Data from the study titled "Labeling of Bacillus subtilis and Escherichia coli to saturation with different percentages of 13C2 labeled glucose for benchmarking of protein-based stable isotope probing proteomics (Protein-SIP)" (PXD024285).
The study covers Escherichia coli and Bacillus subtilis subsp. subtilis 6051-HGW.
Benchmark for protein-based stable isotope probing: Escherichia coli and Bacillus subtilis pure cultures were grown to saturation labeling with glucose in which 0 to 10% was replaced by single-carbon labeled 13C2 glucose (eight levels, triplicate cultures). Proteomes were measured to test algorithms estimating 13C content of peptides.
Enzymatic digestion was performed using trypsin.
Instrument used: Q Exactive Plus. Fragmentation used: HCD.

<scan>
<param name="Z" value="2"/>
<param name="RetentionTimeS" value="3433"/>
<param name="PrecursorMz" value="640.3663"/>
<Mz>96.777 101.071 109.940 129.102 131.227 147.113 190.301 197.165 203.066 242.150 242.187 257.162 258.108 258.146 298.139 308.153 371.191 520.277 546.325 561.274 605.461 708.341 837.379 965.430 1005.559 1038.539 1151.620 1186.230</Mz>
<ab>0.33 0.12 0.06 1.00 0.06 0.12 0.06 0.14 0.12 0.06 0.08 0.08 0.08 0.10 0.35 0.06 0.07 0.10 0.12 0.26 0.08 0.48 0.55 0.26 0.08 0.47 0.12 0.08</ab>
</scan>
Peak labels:
  101.071 imm(Q)
  129.102 y1-H2O
  147.113 y1
  242.187 b2
  257.162 y2-H2O
  258.146 y2-NH3
  520.277 b4
  546.325 y5
  1005.559 b9
  1038.539 y9
  1151.620 y10
Best candidate: KLYDTITGIQK (prob. 0.99)
Theoretical neutral mass: 1278.7184 Da
Source protein: Branched-chain-amino-acid aminotransferase 2 (ilvK, P39576)
Protein positions: 333-343
Stretches of unproven order: Y3-D4, T5-I6, T7-I9